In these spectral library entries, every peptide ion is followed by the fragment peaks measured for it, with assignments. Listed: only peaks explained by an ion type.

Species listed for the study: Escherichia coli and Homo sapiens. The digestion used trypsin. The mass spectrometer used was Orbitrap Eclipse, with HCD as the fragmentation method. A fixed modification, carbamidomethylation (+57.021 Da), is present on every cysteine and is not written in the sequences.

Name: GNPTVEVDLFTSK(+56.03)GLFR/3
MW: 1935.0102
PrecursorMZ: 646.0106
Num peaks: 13
120.081 999 imm. F
155.045 140 b2-17
172.072 160 b2
175.119 238 y1
322.188 220 y2
427.219 189 int PTVE
492.293 828 y4
641.314 276 int PTVEVD
676.414 385 y5
763.446 734 y6
864.493 983 y7
1011.562 394 y8
1239.673 168 y10
Chance of being right: 90%

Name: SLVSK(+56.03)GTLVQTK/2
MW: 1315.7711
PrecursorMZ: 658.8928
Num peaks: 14
147.113 88 y1
173.128 874 a2
201.123 999 b2
248.161 203 y2
254.150 164 int GTL-18
272.161 180 int GTL
300.192 188 b3
358.209 147 y3-18
359.193 156 y3-17
376.219 263 y3
475.288 203 y4
746.441 568 y7
930.562 103 y8
1017.593 290 y9
Chance of being right: 90%